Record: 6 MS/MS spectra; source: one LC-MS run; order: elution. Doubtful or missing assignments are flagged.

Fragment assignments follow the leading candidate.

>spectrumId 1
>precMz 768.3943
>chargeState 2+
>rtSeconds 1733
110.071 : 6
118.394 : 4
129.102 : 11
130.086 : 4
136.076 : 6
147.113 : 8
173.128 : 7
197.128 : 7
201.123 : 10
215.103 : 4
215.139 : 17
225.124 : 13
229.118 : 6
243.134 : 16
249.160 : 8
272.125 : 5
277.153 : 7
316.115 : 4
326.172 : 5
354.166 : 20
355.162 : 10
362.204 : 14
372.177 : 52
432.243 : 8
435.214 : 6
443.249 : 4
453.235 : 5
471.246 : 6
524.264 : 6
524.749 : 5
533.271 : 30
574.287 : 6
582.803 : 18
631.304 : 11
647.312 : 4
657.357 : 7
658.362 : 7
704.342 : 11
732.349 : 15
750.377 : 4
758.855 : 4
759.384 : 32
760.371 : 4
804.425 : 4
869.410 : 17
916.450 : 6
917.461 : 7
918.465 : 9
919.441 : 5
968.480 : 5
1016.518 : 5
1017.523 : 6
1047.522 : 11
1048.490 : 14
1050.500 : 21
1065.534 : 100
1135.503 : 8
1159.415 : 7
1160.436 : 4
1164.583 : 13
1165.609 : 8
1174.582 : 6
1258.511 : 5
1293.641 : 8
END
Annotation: 110.071: immonium H, 129.102: y1-18, 130.086: y1-17, 147.113: y1, 197.128: VP internal, 201.123: EV-28 internal, 215.139: a2, 225.124: b2-18, 229.118: EV internal, 243.134: b2, 326.172: EVP internal, 354.166: b3-18, 362.204: y3, 372.177: b3, 435.214: y8^2, 443.249: a4, 453.235: b8^2, 471.246: b4, 524.264: y10-18^2, 524.749: y10-17^2, 533.271: y10^2, 574.287: y5, 582.803: y11^2, 631.304: y6, 732.349: y7, 759.384: p-18^2, 804.425: b7, 869.410: y8, 968.480: y9, 1047.522: y10-18, 1065.534: y10, 1174.582: b11, 1293.641: y12
Possible peptides: {"ELEVPVHTGPN[Deamidated]SQK": "fairly high"}
Modifications: deamidation on N11; Chemical formula: C66H106N18O24; Matched intensity: 69%; Backbone bonds with an ion: 10 of 13; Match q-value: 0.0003; Protein match: A-kinase anchor protein 12 (Akap12, Q9WTQ5); Observed mass: 1534.774 Da

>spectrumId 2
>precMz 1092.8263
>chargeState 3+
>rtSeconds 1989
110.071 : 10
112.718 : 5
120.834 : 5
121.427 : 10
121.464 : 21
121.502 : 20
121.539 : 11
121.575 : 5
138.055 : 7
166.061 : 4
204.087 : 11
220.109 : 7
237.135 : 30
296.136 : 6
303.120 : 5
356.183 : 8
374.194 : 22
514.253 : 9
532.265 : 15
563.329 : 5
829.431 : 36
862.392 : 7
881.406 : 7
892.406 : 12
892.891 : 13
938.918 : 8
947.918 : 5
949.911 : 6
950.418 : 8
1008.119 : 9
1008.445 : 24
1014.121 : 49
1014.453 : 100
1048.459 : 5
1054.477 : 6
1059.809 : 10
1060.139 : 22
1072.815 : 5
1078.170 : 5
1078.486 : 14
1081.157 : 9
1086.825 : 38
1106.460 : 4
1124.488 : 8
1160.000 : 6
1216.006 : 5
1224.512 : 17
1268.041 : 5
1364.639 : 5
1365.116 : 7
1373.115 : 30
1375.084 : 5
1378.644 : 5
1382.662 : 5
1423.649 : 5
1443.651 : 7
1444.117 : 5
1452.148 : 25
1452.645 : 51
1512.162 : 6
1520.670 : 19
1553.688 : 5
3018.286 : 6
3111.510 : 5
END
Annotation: 110.071: immonium H, 237.135: b2, 296.136: HGT internal, 356.183: b3-18, 374.194: b3, 514.253: b5-18, 532.265: b5, 563.329: y5, 829.431: b8, 862.392: b16^2, 881.406: y15^2, 938.918: b18-18^2, 947.918: b18^2, 949.911: y16^2, 950.418: y16^2 M+1, 1014.121: y27^3, 1014.453: y27^3 M+1, 1059.809: y28^3, 1060.139: y28^3 M+1, 1086.825: p-18^3, 1124.488: y19^2, 1160.000: y20^2, 1216.006: b22-17^2, 1224.512: b22^2, 1268.041: y22^2, 1364.639: y11-18, 1373.115: y24^2, 1378.644: b13, 1382.662: y11, 1423.649: y25^2, 1443.651: y26-17^2, 1452.148: y26^2, 1452.645: y26^2 M+1, 1512.162: y27-17^2, 1520.670: y27^2, 1553.688: y13
Possible peptides: {"VHHGTPLSEAPHDDAHGNFQYDHEAFLGR with a sodium ion in place of a proton (+21.982 Da); the site is not settled": "fairly high"}
Protein match: Reticulocalbin-3 (Rcn3, Q8BH97); Observed mass: 3275.457 Da

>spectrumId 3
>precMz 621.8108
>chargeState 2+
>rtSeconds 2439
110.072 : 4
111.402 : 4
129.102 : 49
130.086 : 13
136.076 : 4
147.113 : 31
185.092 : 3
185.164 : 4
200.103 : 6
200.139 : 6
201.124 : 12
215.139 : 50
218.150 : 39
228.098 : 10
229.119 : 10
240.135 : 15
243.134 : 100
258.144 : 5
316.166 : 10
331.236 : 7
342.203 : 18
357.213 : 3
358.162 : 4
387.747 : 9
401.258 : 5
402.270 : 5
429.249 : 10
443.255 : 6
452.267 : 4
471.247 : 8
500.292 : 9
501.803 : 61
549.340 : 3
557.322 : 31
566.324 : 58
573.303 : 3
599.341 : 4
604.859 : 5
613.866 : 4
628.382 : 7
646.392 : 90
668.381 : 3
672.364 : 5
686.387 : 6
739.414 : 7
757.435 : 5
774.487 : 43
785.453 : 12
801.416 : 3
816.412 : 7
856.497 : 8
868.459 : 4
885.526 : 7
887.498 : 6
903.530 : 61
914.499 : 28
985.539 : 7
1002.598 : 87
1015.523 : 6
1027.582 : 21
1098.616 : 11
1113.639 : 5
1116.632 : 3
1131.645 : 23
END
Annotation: no ion series assigned
Possible peptides: none found
Observed mass: 1241.607 Da

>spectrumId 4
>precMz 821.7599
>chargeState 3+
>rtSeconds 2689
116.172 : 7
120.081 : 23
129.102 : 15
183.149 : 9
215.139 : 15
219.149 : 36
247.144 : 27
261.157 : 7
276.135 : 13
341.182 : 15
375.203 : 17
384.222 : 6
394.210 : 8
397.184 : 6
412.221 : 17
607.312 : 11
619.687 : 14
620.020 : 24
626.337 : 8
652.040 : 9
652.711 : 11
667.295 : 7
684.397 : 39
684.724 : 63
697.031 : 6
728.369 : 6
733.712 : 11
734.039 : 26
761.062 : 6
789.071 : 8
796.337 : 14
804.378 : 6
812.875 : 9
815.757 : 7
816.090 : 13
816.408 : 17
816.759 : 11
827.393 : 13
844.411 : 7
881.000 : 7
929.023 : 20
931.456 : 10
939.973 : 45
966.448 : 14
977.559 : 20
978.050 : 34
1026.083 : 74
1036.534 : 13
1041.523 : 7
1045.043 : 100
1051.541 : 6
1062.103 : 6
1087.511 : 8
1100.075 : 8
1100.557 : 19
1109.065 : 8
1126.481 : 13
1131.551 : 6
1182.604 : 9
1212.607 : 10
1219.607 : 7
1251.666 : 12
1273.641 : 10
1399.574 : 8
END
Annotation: 120.081: immonium F, 129.102: y1-18, 219.149: a2, 247.144: b2, 261.157: y2, 375.203: b3, 626.337: y11^2, 697.031: y18^3, 815.757: p-18^3, 816.090: p-17^3, 827.393: y7, 931.456: y16-17^2, 939.973: y16^2, 1036.534: y18-17^2, 1041.523: y9, 1045.043: y18^2, 1051.541: b18^2, 1100.075: y19-18^2, 1100.557: y19-17^2, 1109.065: y19^2, 1182.604: y20^2, 1212.607: b10, 1251.666: y11
Possible peptides: {"VFQPLPHENKPLTLSSYQTNK, carrying a sodium ion in place of a proton (+21.982 Da) at an undetermined site": "low"}
Observed mass: 2462.258 Da

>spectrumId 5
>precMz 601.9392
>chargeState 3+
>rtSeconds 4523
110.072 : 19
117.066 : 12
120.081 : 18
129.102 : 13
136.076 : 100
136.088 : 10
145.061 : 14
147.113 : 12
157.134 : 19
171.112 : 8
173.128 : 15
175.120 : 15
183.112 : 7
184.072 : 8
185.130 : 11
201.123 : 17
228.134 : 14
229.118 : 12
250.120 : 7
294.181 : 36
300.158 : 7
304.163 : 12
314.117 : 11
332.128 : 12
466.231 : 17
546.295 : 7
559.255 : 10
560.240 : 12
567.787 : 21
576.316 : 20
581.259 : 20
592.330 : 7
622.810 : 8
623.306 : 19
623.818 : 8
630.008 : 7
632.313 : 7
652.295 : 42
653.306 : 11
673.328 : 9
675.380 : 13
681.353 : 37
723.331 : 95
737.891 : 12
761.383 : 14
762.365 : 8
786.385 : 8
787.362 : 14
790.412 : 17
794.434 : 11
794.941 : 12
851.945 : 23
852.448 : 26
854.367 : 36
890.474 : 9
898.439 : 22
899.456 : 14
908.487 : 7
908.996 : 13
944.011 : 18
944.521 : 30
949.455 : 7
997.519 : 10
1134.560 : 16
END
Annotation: 120.081: immonium F, 129.102: y1-18, 136.076: immonium Y, 147.113: y1, 201.123: a2, 229.118: b2, 294.181: y2, 314.117: MEA-18 internal, 332.128: MEA internal, 466.231: y4, 560.240: b5, 581.259: y5, 652.295: y6, 673.328: b6, 723.331: y7, 787.362: b7, 854.367: y8
Possible peptides: {"LN[Deamidated]MEAINYMAADGDFK": "medium", "LNMEAINYMAADGDFK selected as M+1": "very low", "LNMEAIN[Deamidated]YMAADGDFK": "very low"}
Protein match: Galectin-1 (Lgals1, P16045); Observed mass: 1802.796 Da

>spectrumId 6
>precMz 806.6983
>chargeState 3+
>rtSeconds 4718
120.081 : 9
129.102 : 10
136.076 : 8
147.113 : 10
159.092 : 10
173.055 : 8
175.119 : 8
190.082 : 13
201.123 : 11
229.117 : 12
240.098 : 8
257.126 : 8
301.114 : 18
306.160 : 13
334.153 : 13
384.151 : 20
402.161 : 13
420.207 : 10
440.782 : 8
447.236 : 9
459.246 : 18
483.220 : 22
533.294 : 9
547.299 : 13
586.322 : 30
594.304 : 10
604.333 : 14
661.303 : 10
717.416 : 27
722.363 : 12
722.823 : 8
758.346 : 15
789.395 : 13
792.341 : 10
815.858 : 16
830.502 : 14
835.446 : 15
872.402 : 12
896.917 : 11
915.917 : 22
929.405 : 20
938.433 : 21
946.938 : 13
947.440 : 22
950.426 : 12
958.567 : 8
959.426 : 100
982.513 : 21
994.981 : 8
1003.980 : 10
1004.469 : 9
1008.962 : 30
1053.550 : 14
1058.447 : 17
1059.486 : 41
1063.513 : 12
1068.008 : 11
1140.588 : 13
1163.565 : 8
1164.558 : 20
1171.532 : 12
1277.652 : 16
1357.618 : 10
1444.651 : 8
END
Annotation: 120.081: immonium F, 159.092: immonium W, 173.055: b2, 175.119: y1, 201.123: TV internal, 229.117: LD internal, 301.114: b3, 384.151: b4-18, 402.161: b4, 459.246: y3, 483.220: b5-18, 661.303: y5, 722.823: y11^2, 758.346: y12^2, 792.341: y6, 815.858: y13^2, 872.402: y14^2, 915.917: y15^2, 929.405: y7, 950.426: y16-18^2, 959.426: y16^2, 1008.962: y17^2, 1058.447: y8, 1059.486: y18^2, 1171.532: y9, 1357.618: y10, 1444.651: y11
Possible peptides: {"N[Deamidated]GQTVSSLDASWLEHMSDHFR": "high"}
Modifications: deamidation on N1; Chemical formula: C103H152N30O36S; Matched intensity: 50%; Backbone bonds with an ion: 17 of 20; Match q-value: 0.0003; Protein match: Raftlin (Rftn1, Q6A0D4); Observed mass: 2417.073 Da

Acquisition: The material is from Mus musculus. The study asks how loss of TNFα in muscle affects myoblast differentiation and which proteins in the TNFα pathway change. Primary myoblasts from floxed control and TNFα conditional knockout mice were differentiated for 2 days, and their nuclear and cytoplasmic proteins were profiled separately. Conditions of this sample: material: primary myoblasts; genotype: floxed control (Tnf flox); time: 2 days differentiation; extract: cytoplasmic protein fraction. The proteins underwent trypsin digestion. MS/MS on Orbitrap Exploris 480, fragmentation by HCD.